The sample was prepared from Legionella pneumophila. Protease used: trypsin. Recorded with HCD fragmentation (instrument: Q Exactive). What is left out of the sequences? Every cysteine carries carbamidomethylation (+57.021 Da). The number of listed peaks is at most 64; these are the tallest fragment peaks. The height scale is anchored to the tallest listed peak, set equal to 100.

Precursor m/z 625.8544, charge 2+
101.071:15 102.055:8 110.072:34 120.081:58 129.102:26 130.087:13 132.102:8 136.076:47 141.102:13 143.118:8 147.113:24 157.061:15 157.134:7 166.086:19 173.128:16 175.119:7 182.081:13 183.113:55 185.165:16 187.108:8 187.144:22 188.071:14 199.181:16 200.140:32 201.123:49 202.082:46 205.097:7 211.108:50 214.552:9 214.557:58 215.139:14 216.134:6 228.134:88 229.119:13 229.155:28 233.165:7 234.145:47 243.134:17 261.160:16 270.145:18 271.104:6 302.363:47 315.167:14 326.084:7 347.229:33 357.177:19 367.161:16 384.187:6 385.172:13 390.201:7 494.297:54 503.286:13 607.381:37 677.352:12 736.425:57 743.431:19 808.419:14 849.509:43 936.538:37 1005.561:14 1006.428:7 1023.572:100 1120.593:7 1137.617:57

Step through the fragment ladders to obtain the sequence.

The neutral mass of the precursor (m/z 625.8544, 2+) is 1249.694 Da.

y series (read from the C-terminus; start 19.018, water plus a proton):
y1 147.113: +128.095 = K
y2 234.145: +87.032 = S
y3 347.229: +113.084 = L/I
y4 494.297: +147.068 = F
y5 607.381: +113.084 = L/I
y6 736.425: +129.044 = E
y7 849.509: +113.084 = L/I
y8 936.538: +87.029 = S
y9 1023.572: +87.034 = S
y10 1137.617: +114.045 = N
Interval from the last y ion to the full peptide (MH+): 113.08 = L/I

Starting from a proton (1.007), the b series reads from the N-terminus:
b2 228.134: +227.127 = possibly A + R, or L/I + N, or Q + V (order not shown)
b3 315.167: +87.033 = S

The matched peptide reads INSSLELFLSK and has a calculated mass of 1249.692 Da. The masses do not tell L from I, so that choice is not read from the ladders.

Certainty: almost certain, 99%
Fragment matches:
- y1, 147.11
- y2, 234.15
- y3, 347.23
- y4, 494.30
- y5, 607.38
- y6, 736.43
- y7, 849.51
- y8, 936.54
- y9, 1023.57
- y10, 1137.62
- b2, 228.13
- b3, 315.17
- y1-H2O, 129.10
- y1-NH3, 130.09
- y2-H2O, 216.13
- y9-H2O, 1005.56
- y9-H2O(2+), 503.29
- y10-NH3, 1120.59
- b2-NH3, 211.11
- b4-H2O, 384.19
- b4-NH3, 385.17
- a2, 200.14
- internal-SL-CO, 173.13
- internal-SL-H2O, 183.11
- internal-SL, 201.12
- internal-NS, 202.08
- internal-LE-CO, 215.14
- internal-LF-CO, 233.17
- internal-LE, 243.13
- internal-LF, 261.16
- internal-ELF, 390.20
- imm E, 102.06
- imm F, 120.08